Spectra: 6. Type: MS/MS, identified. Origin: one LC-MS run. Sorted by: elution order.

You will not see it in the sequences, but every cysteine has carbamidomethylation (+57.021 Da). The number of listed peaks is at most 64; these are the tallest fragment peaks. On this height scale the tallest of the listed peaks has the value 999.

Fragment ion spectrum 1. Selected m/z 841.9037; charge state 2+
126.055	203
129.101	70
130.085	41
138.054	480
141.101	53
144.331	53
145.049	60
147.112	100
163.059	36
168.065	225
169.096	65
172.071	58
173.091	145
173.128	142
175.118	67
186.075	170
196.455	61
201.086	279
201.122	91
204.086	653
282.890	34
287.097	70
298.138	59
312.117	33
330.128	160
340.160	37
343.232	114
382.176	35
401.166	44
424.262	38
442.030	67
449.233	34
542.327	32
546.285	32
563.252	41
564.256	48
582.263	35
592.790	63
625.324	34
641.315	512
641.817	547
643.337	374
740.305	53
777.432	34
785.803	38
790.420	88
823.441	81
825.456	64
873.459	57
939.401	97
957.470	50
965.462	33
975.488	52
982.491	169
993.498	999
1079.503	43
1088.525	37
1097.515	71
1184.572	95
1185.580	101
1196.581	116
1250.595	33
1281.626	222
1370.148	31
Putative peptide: SINGDVDPNQPPNTSK
Probability correct: 99%
Alternatives: none
Species: Sparus aurata
Annotated peaks: 147.112 = y1, 449.233 = y4, 546.285 = y5, 643.337 = y6, 982.491 = y9, 1097.515 = y10, 1196.581 = y11, 201.122 = b2, 129.101 = y1-H2O, 130.085 = y1-NH3, 625.324 = y6-H2O, 965.462 = y9-NH3, 1079.503 = y10-H2O, 298.138 = b3-NH3, 173.128 = a2

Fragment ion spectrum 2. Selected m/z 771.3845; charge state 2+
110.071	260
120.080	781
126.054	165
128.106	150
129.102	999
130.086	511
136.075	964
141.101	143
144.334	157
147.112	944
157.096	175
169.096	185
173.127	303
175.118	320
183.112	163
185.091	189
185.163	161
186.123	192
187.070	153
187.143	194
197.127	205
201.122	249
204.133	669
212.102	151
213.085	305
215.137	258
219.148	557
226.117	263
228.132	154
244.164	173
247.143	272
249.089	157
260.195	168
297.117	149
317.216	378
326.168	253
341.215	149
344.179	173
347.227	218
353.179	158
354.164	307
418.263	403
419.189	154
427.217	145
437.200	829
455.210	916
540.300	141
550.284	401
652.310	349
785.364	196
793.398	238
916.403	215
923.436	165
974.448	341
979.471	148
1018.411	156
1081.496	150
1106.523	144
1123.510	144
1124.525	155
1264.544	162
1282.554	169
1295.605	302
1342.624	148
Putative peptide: FVNEADRDTFSLK
Probability correct: 90%
Alternatives: none
Species: Sparus aurata
Annotated peaks: 147.112 = y1, 260.195 = y2, 347.227 = y3, 1295.605 = y11, 247.143 = b2, 1282.554 = b11, 129.102 = y1-H2O, 130.086 = y1-NH3, 1264.544 = b11-H2O, 219.148 = a2, 120.080 = imm(F)

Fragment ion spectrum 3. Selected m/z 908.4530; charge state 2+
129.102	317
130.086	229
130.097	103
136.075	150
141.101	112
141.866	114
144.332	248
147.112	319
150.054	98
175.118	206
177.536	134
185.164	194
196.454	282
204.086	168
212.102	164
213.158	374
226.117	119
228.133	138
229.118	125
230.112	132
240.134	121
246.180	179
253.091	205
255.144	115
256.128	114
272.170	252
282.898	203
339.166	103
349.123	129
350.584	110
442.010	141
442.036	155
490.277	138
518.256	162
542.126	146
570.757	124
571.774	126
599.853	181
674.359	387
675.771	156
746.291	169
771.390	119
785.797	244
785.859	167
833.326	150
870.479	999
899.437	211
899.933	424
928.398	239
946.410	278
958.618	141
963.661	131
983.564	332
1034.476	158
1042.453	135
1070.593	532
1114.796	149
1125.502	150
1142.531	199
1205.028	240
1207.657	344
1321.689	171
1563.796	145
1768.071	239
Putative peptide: HDNQNHSLPVPSAFPR
Probability correct: 90%
Alternatives: none
Species: Sparus aurata
Annotated peaks: 175.118 = y1, 272.170 = y2, 490.277 = y4, 674.359 = y6, 870.479 = y8, 983.564 = y9, 1070.593 = y10, 1207.657 = y11, 1321.689 = y12, 1563.796 = y14, 253.091 = b2, 746.291 = b6, 833.326 = b7, 946.410 = b8, 1142.531 = b10, 571.774 = b10^2+, 255.144 = y2-NH3, 349.123 = b3-H2O, 928.398 = b8-H2O, 1125.502 = b10-NH3, 899.437 = precursor-H2O^2+, 899.933 = precursor-NH3^2+, 256.128 = int PSA

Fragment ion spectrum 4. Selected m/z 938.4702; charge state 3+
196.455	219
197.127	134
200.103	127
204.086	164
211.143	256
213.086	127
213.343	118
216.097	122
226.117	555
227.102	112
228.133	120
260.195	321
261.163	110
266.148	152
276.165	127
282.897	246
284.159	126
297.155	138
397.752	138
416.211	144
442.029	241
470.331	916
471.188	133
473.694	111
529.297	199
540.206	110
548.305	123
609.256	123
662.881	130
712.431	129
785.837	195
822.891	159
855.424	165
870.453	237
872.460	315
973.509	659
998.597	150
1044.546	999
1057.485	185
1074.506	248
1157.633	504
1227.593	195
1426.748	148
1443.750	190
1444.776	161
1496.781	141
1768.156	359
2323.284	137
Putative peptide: LSTNLDTQSNPQAGTGAIATCNQPLLK
Probability correct: 90%
Alternatives: none
Species: Sparus aurata
Annotated peaks: 260.195 = y2, 470.331 = y4, 712.431 = y6, 872.460 = y7, 973.509 = y8, 1044.546 = y9, 1157.633 = y10, 1443.750 = y14, 870.453 = y17^2+, 416.211 = b4, 529.297 = b5, 1074.506 = b10, 1496.781 = y15-H2O, 284.159 = b3-H2O, 855.424 = b8-H2O, 200.103 = int QA, 211.143 = int PL, 216.097 = int TN, 226.117 = int PQ, 228.133 = int NL, 297.155 = int PQA

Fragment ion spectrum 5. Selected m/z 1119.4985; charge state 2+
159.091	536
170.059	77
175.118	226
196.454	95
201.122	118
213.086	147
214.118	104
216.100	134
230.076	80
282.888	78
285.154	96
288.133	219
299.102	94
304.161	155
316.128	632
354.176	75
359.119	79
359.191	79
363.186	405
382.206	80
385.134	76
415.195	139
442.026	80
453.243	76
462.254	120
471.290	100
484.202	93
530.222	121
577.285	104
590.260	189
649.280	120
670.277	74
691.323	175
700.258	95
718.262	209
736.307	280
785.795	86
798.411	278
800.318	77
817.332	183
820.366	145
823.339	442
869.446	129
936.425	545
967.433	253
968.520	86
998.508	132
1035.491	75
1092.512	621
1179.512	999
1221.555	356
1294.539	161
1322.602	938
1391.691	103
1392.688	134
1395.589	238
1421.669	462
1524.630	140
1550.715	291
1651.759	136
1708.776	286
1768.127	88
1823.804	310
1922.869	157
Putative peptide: WEVDGTEVTEGVLSSSEEER
Probability correct: 90%
Alternatives: none
Annotated peaks: 175.118 = y1, 304.161 = y2, 649.280 = y5, 736.307 = y6, 823.339 = y7, 936.425 = y8, 1035.491 = y9, 1092.512 = y10, 1221.555 = y11, 1322.602 = y12, 1421.669 = y13, 1550.715 = y14, 1651.759 = y15, 1708.776 = y16, 1823.804 = y17, 1922.869 = y18, 316.128 = b2, 415.195 = b3, 530.222 = b4, 817.332 = b7, 670.277 = b6-H2O, 288.133 = a2, 201.122 = int VT, 159.091 = imm(W)

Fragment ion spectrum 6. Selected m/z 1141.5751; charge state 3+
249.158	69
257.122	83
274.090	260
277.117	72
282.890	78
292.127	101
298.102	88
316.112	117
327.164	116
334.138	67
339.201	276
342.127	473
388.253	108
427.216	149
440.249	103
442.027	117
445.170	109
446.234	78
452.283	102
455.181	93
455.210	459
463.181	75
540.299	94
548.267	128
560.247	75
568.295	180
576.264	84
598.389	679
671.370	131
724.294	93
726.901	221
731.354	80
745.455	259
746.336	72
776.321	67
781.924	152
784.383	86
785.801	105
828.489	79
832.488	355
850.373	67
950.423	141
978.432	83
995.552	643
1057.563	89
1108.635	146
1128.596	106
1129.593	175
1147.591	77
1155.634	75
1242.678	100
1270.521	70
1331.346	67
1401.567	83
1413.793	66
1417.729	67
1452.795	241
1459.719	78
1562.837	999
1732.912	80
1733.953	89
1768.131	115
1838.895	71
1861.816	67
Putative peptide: EGEFISMGVYAAGNTYGIPEDLIYSFPIQIK
Probability correct: 90%
Alternatives: none
Species: Sparus aurata
Annotated peaks: 388.253 = y3, 598.389 = y5, 745.455 = y6, 832.488 = y7, 995.552 = y8, 1108.635 = y9, 1562.837 = y13, 781.924 = y13^2+, 316.112 = b3, 463.181 = b4, 576.264 = b5, 950.423 = b9, 298.102 = b3-H2O, 445.170 = b4-H2O, 776.321 = b7-H2O, 548.267 = a5, 277.117 = int EF, 334.138 = int GEF, 339.201 = int PIQ, 342.127 = int PED, 452.283 = int PIQI, 455.210 = int IPED, 568.295 = int PEDLI, 731.354 = int PEDLIY
Apparently also in the isolation window: LYQVEYAMEAIGHAGTCLGILANDGVLLAAER (3+), giving 446.234 = y4, 828.489 = y8, 1057.563 = y10, 1128.596 = y11

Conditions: This sample is of Sparus aurata origin. Sample conditions: material: skin mucus; treatment: hypoxia. The sample was digested using trypsin. Acquisition instrument: Q Exactive.